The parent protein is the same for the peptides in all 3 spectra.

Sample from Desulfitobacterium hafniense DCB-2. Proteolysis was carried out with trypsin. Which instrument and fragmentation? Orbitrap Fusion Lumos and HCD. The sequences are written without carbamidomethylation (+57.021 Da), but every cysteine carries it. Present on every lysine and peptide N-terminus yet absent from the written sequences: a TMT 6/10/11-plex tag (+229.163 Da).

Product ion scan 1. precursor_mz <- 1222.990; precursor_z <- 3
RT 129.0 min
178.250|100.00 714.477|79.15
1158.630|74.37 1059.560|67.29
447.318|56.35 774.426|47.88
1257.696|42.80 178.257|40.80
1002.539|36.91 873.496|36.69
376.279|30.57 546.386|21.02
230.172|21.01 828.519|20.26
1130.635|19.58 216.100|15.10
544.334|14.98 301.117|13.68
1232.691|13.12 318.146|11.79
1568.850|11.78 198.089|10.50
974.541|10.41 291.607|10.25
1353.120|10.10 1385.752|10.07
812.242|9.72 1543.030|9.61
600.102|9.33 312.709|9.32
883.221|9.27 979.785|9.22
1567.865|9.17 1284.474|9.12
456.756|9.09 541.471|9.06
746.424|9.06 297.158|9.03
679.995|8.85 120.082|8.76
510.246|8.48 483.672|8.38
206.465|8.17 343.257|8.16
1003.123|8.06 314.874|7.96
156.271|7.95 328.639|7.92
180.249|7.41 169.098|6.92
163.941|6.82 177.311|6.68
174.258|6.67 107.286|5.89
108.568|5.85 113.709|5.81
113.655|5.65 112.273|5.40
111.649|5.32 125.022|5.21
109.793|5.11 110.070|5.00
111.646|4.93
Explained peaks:
y_1 +K: 376.279
y_2 +A: 447.318
y_3 +V: 546.386
y_5 +PA: 714.477
y_6 +N: 828.519
y_9 +FEQ: 1232.691
b_1 +L: 343.257
b_3 +SN: 544.334
b_5 +TE: 774.426
b_6 +V: 873.496
b_7 +E: 1002.539
b_8 +G: 1059.560
b_9 +V: 1158.630
b_10 +V: 1257.696
b_11 +Q: 1385.752
b_13-H2O: 1567.865
b_13-NH3: 1568.850
a_7: 974.541
a_9: 1130.635
int(PA): 169.098
int(NT-H2O): 198.089
int(NT): 216.100
int(NEG): 301.117
Imm-F: 120.082
intact tag: 230.172
ID: LSNTEVEGVVQSLTNEGISTFFEQNPAVAK 99%

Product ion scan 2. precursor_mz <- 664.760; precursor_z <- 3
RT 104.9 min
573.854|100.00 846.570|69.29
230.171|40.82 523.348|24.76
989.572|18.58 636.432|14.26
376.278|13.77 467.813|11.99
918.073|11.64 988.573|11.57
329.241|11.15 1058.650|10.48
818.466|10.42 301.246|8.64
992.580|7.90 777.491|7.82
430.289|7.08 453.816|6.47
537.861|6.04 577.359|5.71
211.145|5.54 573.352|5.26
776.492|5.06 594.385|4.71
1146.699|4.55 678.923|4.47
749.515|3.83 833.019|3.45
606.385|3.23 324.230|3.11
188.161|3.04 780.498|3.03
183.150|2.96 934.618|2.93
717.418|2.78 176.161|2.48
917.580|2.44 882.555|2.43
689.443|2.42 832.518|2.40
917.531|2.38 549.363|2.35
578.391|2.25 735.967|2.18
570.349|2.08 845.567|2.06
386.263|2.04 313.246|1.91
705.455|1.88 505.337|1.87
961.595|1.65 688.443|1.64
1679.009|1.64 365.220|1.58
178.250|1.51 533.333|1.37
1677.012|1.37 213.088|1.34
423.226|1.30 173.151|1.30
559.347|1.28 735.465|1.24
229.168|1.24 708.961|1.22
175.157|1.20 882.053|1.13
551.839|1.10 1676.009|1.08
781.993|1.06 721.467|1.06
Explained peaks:
y_1 +K: 376.278
y_2 +F: 523.348
y_3 +I: 636.432
y_4 +L: 749.515
y_5 +P: 846.570
y_6 +D: 961.595
y_7 +P: 1058.650
y_9 2+ +FK: 781.993
y_10 2+ +T: 832.518
b_1 +V: 329.241
b_2 +T: 430.289
b_3 +F: 577.359
b_4 +K: 934.618
b_4 2+: 467.813
b_6 +PD: 1146.699
b_6 2+: 573.854
b_8 2+ +PL: 678.923
b_9 2+ +I: 735.465
y_2-H2O: 505.337
b_3-H2O: 559.347
a_1: 301.246
a_3: 549.363
int(PL-CO): 183.150
int(PL): 211.145
int(PD): 213.088
int(PLI): 324.230
int(PDPL): 423.226
int(KPD): 570.349
int(TFK): 606.385
int(FKPD): 717.418
intact tag: 230.171
b_9 2+ M+1: 735.967
y_10 2+ M+1: 833.019
ID: VTFKPDPLIFK 99%

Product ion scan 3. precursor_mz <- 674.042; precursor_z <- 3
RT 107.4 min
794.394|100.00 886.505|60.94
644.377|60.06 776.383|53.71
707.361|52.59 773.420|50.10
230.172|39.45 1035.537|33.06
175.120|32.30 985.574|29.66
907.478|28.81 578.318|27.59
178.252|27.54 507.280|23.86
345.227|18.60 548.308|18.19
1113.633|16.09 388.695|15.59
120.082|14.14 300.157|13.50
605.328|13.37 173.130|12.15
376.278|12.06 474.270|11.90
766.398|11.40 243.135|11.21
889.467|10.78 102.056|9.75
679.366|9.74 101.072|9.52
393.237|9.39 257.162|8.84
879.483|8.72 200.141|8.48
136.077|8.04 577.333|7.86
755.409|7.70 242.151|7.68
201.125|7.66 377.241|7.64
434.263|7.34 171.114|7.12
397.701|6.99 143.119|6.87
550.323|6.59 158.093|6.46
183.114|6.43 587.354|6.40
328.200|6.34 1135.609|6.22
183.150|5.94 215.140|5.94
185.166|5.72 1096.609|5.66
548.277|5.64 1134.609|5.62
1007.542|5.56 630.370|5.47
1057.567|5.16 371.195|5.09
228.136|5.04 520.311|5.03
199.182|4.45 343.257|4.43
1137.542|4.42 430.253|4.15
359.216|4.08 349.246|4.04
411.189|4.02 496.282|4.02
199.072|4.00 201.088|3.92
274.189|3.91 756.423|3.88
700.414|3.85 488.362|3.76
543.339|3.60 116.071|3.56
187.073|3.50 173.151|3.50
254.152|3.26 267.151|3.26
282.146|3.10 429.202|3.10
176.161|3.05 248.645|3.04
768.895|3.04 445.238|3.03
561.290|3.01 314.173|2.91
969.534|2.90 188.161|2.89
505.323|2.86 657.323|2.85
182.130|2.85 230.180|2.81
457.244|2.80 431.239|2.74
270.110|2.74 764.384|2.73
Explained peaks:
y_1 +R: 175.120
y_2 +V: 274.189
y_3 +A: 345.227
y_4 +E: 474.270
y_5 +L: 587.354
y_6 +G: 644.377
y_7 +E: 773.420
y_8 +L: 886.505
y_9 +V: 985.574
y_10 +Q: 1113.633
b_1 +Y: 393.237
b_2 +N: 507.280
b_3 +A: 578.318
b_4 +E: 707.361
b_5 +S: 794.394
b_6 +I: 907.478
b_7 +Q: 1035.537
b_8 +V: 1134.609
y_1-NH3: 158.093
y_2-NH3: 257.162
y_3-NH3: 328.200
y_4-NH3: 457.244
y_7-H2O: 755.409
y_10-NH3: 1096.609
b_3-NH3: 561.290
b_5-H2O: 776.383
b_6-H2O: 889.467
a_3: 550.323
a_4: 679.366
a_5: 766.398
a_6: 879.483
a_7: 1007.542
int(GL-CO): 143.119
int(GL): 171.114
int(SI-CO): 173.130
int(SI-H2O): 183.114
int(EG): 187.073
int(QV-CO): 200.141
int(AE): 201.088
int(SI): 201.125
int(LE-CO): 215.140
int(QV): 228.136
int(IQ): 242.151
int(LE): 243.135
int(LEG-H2O): 282.146
int(LEG): 300.157
int(LEA): 314.173
int(GLEA): 371.195
int(EGLE): 429.202
Imm-Q: 101.072
Imm-E: 102.056
Imm-Y: 136.077
intact tag: 230.172
b_8 M+1: 1135.609
ID: YNAESIQVLEGLEAVR 99%

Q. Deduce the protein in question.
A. DNA topoisomerase (ATP-hydrolyzing) (Dhaf_2676, B8FW90).

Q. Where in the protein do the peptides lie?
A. YNAESIQVLEGLEAVR (7-22), VTFKPDPLIFK (170-180), LSNTEVEGVVQSLTNEGISTFFEQNPAVAK (345-374).

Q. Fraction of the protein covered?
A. The peptides include 57 of the 638 residues of the protein (9%).